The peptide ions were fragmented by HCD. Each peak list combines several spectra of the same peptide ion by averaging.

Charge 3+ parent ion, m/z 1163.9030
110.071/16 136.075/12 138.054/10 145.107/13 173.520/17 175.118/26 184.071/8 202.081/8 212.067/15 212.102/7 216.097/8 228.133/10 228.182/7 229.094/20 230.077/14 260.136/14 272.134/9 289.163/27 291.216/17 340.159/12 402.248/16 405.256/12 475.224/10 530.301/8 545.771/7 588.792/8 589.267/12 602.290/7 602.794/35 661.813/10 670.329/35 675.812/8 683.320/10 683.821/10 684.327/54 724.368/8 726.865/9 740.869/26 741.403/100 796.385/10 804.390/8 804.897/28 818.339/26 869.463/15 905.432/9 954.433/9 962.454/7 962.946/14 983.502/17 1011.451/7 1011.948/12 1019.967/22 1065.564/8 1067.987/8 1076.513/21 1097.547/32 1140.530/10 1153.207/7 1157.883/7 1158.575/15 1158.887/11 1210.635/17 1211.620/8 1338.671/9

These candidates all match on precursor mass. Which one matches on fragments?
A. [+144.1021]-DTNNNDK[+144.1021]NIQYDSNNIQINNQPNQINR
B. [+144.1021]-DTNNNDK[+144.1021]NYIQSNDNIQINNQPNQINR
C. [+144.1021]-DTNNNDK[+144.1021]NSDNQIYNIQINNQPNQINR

B fits best. A count of matched b and y ions gives 21 for A, 24 for B and 20 for C.

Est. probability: 0.99
Labelled peaks: 175.118 [y1+ +R], 289.163 [y2+ +N], 402.248 [y3+ +I], 530.301 [y4+ +Q], 741.403 [y6+ +PN], 869.463 [y7+ +Q], 983.502 [y8+ +N], 1097.547 [y9+ +N], 1210.635 [y10+ +I], 1338.671 [y11+ +Q], 260.136 [b1+ +[+144.1021]-D], 475.224 [b3+ +TN], 589.267 [b4+ +N], 818.339 [b6+ +ND], 545.771 [b7++ +K[+144.1021]], 602.794 [b8++ +N], 684.327 [b9++ +Y], 740.869 [b10++ +I], 804.897 [b11++ +Q], 905.432 [b13++ +SN], 962.946 [b14++ +D], 1019.967 [b15++ +N], 1076.513 [b16++ +I], 1140.530 [b17++ +Q], 272.134 [y2-NH3+], 724.368 [y6-NH3+], 675.812 [b9-NH3++], 796.385 [b11-NH3++], 954.433 [b14-NH3++], 1011.451 [b15-NH3++], 1067.987 [b16-NH3++], 1157.883 [parent-H2O+++], 184.071 [int(SN-H2O)], 202.081 [int(SN)], 212.102 [int(PN)], 216.097 [int(TN)], 228.133 [int(NI)], 229.094 [int(NN)], 230.077 [int(ND)], 340.159 [int(NQP)], 136.075 [Imm-Y], 145.107 [tag ion], 1011.948 [b15-NH3++ 13C], 1211.620 [y10+ 13C]